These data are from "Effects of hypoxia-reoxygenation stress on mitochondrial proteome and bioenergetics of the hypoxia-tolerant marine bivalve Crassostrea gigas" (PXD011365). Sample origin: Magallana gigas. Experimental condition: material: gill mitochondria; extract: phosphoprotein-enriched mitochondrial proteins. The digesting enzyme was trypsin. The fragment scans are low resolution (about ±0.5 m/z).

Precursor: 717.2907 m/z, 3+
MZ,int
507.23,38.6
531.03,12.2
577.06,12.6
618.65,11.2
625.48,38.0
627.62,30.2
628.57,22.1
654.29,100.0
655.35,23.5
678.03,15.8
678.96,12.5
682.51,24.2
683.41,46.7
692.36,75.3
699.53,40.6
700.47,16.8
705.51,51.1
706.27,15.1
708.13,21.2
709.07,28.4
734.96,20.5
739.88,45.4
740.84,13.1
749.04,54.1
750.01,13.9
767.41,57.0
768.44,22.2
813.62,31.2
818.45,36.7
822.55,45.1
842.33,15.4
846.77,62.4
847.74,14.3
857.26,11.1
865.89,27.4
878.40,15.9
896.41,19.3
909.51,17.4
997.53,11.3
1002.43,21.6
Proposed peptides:
- GTYHC[Carbamidomethyl]VC[Carbamidomethyl]C[Carbamidomethyl]DTELFSSDAK	confident
Mass error: -2.2 ppm; Backbone bonds with an ion: 9 of 17; Measured neutral mass: 2148.850 Da; Order not fixed by the main ion series: G1-H4, C5-D9, D16-A17
Peaks accounted for:
507.23: y5
654.29: y6
767.41: y7
896.41: y8
997.53: y9
846.77: y14^2+
577.06: b9^2+
627.62: b10^2+
692.36: b11^2+
749.04: b12^2+
822.55: b13^2+
865.89: b14^2+
909.51: b15^2+
1002.43: b17^2+
878.40: b7 or y8-H2O
655.35: y6 iso1
768.44: y7 iso1